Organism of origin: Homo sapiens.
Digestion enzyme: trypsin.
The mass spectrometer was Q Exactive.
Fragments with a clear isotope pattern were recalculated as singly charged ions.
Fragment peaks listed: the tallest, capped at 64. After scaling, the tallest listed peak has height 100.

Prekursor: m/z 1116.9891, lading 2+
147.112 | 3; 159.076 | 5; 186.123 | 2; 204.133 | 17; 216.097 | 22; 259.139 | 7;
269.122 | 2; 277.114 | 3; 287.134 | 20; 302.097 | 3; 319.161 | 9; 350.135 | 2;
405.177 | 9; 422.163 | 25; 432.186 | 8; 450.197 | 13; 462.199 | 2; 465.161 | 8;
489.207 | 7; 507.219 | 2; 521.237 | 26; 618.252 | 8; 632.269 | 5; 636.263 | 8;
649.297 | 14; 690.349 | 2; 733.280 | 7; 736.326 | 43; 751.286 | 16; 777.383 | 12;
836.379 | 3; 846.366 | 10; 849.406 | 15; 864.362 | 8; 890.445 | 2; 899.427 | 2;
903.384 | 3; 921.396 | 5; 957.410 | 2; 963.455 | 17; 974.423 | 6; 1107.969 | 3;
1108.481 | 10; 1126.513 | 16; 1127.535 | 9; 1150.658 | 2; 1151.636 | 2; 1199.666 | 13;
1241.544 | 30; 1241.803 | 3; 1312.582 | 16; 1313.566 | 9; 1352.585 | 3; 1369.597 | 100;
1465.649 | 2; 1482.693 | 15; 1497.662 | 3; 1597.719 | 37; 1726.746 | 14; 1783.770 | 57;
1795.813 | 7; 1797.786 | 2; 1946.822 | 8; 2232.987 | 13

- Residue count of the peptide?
  Length: 22 residues.

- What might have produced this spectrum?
  TGGAYGEDLGADYNLSQVCDGK
Est. probability: 0.99

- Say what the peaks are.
  147.11 = y1, 159.08 = b2, 186.12 = y2-H2O, 204.13 = y2, 216.10 = b3, 259.14 = a4, 269.12 = b4-H2O, 287.13 = b4, 302.10 = internal-GED, 319.16 = y3, 350.14 = internal-YGE, 422.16 = y4, 432.19 = b5-H2O, 450.20 = b5, 465.16 = internal-YGED, 489.21 = b6-H2O, 507.22 = b6, 521.24 = y5, 618.25 = b7-H2O, 632.27 = y6-NH3, 636.26 = b7, 649.30 = y6, 733.28 = b8-H2O, 736.33 = y7, 751.29 = b8, 836.38 = a9, 846.37 = b9-H2O, 849.41 = y8, 864.36 = b9, 903.38 = b10-H2O, 921.40 = b10, 963.46 = y9, 974.42 = b11-H2O, 1107.97 = parent-H2O 2+, 1108.48 = parent-NH3 2+, 1126.51 = y10, 1241.54 = y11, 1312.58 = y12, 1352.59 = y13-NH3, 1369.60 = y13, 1465.65 = y14-NH3, 1482.69 = y14, 1497.66 = b15, 1597.72 = y15, 1726.75 = y16, 1783.77 = y17, 1946.82 = y18

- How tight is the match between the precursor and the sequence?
  Since the calculated m/z is 1116.9893, the error works out to -0.2 ppm.

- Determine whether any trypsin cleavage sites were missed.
  No, none.

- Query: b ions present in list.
  b2, b3, b4, b5, b6, b7, b8, b9, b10 and b15.

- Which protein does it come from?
  Fatty acid synthase (FASN, P49327), residues 2450 to 2471.